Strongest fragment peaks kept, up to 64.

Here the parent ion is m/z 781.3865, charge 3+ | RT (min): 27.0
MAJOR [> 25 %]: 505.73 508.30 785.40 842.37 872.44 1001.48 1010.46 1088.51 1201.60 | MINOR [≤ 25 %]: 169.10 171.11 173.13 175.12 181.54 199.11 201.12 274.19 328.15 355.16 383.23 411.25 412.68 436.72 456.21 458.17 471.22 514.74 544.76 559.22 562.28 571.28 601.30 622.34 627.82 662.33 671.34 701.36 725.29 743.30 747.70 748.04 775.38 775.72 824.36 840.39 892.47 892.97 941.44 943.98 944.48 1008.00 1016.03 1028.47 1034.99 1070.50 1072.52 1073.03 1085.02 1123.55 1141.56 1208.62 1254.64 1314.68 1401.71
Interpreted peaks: 171.11 [a2]; 173.13 [internal-SL-CO]; 175.12 [y1]; 199.11 [b2]; 201.12 [internal-SL]; 274.19 [y2]; 328.15 [b3]; 355.16 [internal-PEQ]; 383.23 [internal-PSVV]; 411.25 [y3]; 436.72 [y7++]; 456.21 [b4]; 458.17 [internal-PEQC]; 508.30 [y4]; 544.76 [y9++]; 559.22 [b5]; 601.30 [y10++]; 622.34 [y5]; 701.36 [y12++]; 725.29 [b7-H2O]; 743.30 [b7]; 747.70 [y20+++]; 748.04 [y20+++ M+1]; 775.38 [precursor-H2O+++]; 775.72 [precursor-NH3+++]; 785.40 [y6]; 824.36 [b8-H2O]; 842.37 [b8]; 872.44 [y7]; 892.47 [y16++]; 892.97 [y16++ M+1]; 941.44 [b9]; 943.98 [y17++]; 944.48 [y17++ M+1]; 1001.48 [y8]; 1008.00 [y18++]; 1010.46 [b10-H2O]; 1028.47 [b10]; 1034.99 [b19++]; 1070.50 [y9-H2O]; 1072.52 [y19++]; 1073.03 [y19++ M+1]; 1088.51 [y9]; 1123.55 [b11-H2O]; 1141.56 [b11]; 1201.60 [y10]; 1254.64 [b12]; 1314.68 [y11]; 1401.71 [y12]
Potential peptides:
1) TPEQCPSVVSLLSESYNPHVR	weak
2) PTEQCPSVVSLLSESYNPHVR	weak
The peaks leave doubt about the order of one residue pair.
Neutral mass: 2341.138 Da

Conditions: Derived from Homo sapiens. Experimental condition: treatment: in situ SDA crosslinking with UV; fraction: SEC fraction 6. Cleavage enzyme: trypsin. Note that the instrument was Orbitrap Eclipse.